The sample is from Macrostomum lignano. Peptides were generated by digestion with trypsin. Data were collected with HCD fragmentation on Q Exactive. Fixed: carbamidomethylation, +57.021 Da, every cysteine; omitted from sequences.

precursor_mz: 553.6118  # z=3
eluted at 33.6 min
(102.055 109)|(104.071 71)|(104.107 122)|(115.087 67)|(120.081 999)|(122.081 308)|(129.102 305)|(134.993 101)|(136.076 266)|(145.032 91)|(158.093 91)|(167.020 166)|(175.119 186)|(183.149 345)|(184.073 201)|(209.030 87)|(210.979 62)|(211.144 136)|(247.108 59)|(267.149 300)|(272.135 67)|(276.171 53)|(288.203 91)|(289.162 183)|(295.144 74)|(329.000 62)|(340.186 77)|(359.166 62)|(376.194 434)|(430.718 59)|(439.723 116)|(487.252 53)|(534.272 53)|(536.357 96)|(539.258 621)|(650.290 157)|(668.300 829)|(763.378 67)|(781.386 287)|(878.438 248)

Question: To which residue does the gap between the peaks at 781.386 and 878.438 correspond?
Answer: The two peaks differ by 97.052; this matches proline (P), residue mass 97.053.

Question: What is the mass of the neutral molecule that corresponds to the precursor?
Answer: Taking the proton mass 1.00728 off the m/z and then multiplying by 3 gives 1657.814 Da.

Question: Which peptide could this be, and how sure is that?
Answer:
#1 FFKEQTPIEYSGGR, probability 99%

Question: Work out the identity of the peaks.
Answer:
immonium F 120.081
y6 668.300
y5 539.258
y4 376.194
PI-CO internal 183.149
a2 267.149
b6 781.386
immonium Y 136.076
b7 878.438
y1 175.119
y3 289.162
y6-H2O 650.290
PI internal 211.144
b7++ 439.723
immonium E 102.055
y1-NH3 158.093
PIE internal 340.186
b2 295.144
b6-H2O 763.378
y3-NH3 272.135
y4-NH3 359.166
b7-H2O++ 430.718
KEQT internal 487.252
b4-H2O 534.272
FK internal 276.171

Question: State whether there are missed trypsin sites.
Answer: Yes, 1; the enzyme did not cut after K3.

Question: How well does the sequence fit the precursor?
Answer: m/z calculated: 553.6106. Resulting error: +2.1 ppm.

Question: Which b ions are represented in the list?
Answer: b2, b6 and b7.

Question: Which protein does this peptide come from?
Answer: Protein disulfide-isomerase (A0A1I8HRX2), residues 106 to 119 (other genes whose proteins hold it: 1).